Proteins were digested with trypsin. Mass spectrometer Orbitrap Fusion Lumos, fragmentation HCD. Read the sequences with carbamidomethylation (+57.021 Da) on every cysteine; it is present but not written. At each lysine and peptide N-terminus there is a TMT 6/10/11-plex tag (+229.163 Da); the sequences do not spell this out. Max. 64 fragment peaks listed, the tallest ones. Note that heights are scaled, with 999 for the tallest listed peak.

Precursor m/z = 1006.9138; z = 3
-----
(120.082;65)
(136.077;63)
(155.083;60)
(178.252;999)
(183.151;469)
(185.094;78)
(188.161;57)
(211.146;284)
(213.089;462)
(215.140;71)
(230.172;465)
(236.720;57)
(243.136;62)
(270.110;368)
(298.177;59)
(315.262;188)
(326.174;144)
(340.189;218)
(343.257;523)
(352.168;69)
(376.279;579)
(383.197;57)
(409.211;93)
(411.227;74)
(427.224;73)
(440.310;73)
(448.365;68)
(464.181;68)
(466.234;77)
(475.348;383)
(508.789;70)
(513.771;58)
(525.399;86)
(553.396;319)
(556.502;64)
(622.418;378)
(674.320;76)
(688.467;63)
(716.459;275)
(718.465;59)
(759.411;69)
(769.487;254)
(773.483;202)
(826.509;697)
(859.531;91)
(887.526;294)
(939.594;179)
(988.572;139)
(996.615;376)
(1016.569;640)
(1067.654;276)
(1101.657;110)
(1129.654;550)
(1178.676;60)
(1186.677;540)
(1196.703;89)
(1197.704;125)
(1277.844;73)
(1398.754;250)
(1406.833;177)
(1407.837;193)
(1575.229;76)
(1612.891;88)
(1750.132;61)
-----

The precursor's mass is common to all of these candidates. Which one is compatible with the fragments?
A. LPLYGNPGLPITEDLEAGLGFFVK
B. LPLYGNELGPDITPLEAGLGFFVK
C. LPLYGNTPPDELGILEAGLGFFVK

(B)

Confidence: 0.99
Fragment matches: 826.51 y5, 1016.57 b7, 376.28 y1, 1129.65 b8, 1186.68 b9, 343.26 b1, 183.15 internal-PL-CO, 230.17 tag ion, 213.09 internal-PD, 475.35 y2, 622.42 y3, 996.62 y7, 270.11 internal-GPD, 553.40 b3, 887.53 b6, 211.15 internal-PL, 1067.65 y8, 716.46 b4, 769.49 y4, 1398.75 b11, 340.19 internal-PLE, 773.48 b5, 1407.84 y11 iso1, 315.26 a1, 939.59 y6, 1406.83 y11, 326.17 internal-PDI, 988.57 a7, 1197.70 y9 iso1, 1101.66 a8, 859.53 a6, 1196.70 y9, 1612.89 b13, 525.40 a3, 185.09 internal-PD-CO, 674.32 internal-PLYGNE, 411.23 internal-PLEA, 427.22 internal-PDIT, 440.31 b2, 215.14 internal-IT, 352.17 internal-GFF, 464.18 internal-YGNE, 120.08 imm. F, 688.47 a4, 136.08 imm. Y, 243.14 internal-EL, 1178.68 y9-H2O, 155.08 internal-GP, 383.20 internal-LGPD